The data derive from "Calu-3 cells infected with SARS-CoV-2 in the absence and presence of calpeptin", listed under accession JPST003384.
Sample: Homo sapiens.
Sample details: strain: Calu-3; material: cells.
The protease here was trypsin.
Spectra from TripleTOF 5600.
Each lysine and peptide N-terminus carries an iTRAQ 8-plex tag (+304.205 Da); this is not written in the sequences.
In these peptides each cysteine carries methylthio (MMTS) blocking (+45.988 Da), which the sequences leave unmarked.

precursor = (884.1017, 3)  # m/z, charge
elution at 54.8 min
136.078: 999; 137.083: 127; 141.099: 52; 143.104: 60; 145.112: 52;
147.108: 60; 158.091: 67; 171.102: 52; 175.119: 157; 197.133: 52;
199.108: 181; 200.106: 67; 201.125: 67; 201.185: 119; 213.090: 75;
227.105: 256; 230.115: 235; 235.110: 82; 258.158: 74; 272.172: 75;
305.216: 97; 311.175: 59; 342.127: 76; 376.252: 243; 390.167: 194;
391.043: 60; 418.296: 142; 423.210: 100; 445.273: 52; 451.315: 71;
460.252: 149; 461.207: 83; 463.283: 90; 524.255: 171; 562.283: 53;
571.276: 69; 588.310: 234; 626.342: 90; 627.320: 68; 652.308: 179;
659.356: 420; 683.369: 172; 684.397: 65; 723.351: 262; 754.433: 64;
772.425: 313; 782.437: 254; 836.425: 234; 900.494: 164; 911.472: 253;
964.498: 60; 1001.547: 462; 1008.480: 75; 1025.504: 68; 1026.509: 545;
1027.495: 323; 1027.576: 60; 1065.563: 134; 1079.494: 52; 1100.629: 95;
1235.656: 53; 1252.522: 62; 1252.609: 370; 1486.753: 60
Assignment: ASYGVEDPEYAVTQLAQTTM[Oxidation]R
Match confidence: 99%
Bonds covered: 16 of 20
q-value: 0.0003
Organism: Homo sapiens
Neutral mass: 2649.283 Da
Identified fragments:
136.078 → immonium Y
137.083 → immonium Y 13C
158.091 → y1-NH3+
175.119 → y1+
199.108 → int(PE-CO)
200.106 → int(AQ)
201.125 → int(VT)
213.090 → int(DP)
227.105 → int(PE)
230.115 → int(TQ)
235.110 → int(YA)
258.158 → y2-CH4SO+
305.216 → tag ion
376.252 → b1+
390.167 → int(PEY)
423.210 → y3+
445.273 → b2-H2O+
460.252 → y4-CH4SO+
461.207 → int(PEYA)
463.283 → b2+
524.255 → y4+
588.310 → y5-CH4SO+
626.342 → b3+
652.308 → y5+
683.369 → b4+
723.351 → y6+
782.437 → b5+
836.425 → y7+
900.494 → y8-CH4SO+
911.472 → b6+
964.498 → y8+
1001.547 → y9-CH4SO+
1008.480 → b7-H2O+
1026.509 → b7+
1235.656 → y11+
1252.609 → b9+